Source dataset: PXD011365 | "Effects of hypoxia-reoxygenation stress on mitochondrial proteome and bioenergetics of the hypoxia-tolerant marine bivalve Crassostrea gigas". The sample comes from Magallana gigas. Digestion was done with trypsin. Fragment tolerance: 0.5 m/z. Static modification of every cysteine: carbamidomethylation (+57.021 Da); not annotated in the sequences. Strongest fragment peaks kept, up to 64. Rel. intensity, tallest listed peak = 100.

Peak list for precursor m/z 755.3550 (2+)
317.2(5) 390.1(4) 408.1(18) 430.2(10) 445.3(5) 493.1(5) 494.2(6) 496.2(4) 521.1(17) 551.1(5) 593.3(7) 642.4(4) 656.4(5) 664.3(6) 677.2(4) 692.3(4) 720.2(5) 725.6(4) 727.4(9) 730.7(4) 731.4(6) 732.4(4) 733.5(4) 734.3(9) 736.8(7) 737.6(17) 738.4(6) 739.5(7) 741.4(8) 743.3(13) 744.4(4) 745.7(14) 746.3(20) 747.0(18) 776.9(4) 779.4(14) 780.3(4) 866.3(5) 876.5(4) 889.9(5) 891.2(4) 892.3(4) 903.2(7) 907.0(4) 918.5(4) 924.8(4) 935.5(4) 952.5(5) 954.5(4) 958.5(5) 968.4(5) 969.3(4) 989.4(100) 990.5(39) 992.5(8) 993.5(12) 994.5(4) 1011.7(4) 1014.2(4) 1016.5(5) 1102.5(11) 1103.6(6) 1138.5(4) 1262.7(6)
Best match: CSCLPISVVDTMK
How sure: probable
Mods: only the fixed ones; Chemical formula: C62H108N16O21S3; Precursor mass error: -5.5 ppm; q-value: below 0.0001; Residues whose order the peaks leave open: C1-S2, P5-I6, D10-K13
Identified fragments:
408.1: b3
493.1: a4
494.2: y4
521.1: b4
593.3: y5
692.3: y6
731.4: b6
746.3: precursor-H2O^2+
779.4: y7
780.3: y7 13C
989.4: y9
990.5: y9 13C
1016.5: b9
1102.5: y10
1103.6: y10 13C
1262.7: y11